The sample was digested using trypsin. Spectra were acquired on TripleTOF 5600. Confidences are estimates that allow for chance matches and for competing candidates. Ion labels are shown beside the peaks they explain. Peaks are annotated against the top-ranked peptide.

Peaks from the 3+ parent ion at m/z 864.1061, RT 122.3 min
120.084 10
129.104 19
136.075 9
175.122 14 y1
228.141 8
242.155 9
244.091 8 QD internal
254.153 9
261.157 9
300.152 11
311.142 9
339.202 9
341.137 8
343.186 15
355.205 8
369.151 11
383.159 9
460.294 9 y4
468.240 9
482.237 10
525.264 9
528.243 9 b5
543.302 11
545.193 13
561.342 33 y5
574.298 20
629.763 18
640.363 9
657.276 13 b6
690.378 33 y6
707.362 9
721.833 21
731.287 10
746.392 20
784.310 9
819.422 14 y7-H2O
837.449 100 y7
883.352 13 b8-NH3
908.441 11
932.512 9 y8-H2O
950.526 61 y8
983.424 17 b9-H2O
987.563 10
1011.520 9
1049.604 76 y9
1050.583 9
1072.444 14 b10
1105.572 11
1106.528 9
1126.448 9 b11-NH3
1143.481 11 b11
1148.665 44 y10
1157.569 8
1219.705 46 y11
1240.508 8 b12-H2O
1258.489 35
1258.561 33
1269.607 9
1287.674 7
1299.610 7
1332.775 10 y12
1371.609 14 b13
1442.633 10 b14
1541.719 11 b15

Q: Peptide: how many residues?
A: Length: 24 residues.

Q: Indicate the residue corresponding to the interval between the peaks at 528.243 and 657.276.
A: The peaks are 129.033 apart, matching glutamate (E) with residue mass 129.043.

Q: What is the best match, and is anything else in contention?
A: VQDNAEDQTAADLAVVLFETATLR
Conf.: 99%
Could also be: -